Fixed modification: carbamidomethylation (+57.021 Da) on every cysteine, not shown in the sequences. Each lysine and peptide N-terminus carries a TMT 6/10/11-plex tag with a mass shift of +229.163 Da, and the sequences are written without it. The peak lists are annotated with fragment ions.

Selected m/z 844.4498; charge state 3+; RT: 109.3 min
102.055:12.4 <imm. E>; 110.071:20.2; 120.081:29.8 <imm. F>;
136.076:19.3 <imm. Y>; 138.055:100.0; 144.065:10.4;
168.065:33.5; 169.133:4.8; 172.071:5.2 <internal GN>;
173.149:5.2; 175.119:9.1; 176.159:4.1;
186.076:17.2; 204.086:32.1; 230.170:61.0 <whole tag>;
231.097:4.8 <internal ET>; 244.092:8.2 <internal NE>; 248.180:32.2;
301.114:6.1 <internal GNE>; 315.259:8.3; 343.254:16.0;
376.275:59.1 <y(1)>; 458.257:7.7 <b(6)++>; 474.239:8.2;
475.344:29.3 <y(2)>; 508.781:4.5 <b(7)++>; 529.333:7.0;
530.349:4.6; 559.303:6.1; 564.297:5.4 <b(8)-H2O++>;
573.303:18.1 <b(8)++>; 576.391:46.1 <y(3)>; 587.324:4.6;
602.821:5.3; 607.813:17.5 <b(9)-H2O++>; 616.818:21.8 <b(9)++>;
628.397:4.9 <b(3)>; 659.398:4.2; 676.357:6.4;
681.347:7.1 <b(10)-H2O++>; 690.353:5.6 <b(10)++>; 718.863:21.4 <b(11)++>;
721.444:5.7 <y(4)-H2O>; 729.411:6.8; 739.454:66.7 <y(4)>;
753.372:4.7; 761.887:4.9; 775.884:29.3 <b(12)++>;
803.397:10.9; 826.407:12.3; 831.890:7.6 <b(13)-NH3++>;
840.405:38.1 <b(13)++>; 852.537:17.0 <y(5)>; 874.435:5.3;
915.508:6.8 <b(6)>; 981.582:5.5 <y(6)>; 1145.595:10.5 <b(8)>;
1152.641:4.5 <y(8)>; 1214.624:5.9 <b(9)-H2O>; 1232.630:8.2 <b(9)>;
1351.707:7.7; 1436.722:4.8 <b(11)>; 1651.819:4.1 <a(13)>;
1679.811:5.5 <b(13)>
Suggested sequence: RLEASETESFGNEIYTVK
Conf.: confident, 98%
Elemental formula: C106[13C]8H181N25[15N]2O37
Error: -1.8 ppm
Explained intensity: 61%
Backbone bonds with an ion: 13 of 17
Source protein: mRNA cap guanine-N(7) methyltransferase (Rnmt, Q9D0L8)
Residues: 316-333
Taxon: Mus musculus
Observed mass: 2530.328 Da

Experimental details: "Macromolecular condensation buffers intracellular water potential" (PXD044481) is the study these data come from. Sampled organism(s): Mus musculus. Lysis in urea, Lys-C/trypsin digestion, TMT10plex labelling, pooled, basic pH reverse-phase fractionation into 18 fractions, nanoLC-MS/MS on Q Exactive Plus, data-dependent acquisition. Recorded for this sample: material: primary lung fibroblasts; tmt channels: control, hypoosmotic, hyperosmotic, low temperature, high temperature (duplicates) mixed in one run. Protease for the digest: trypsin. Ions fragmented via HCD.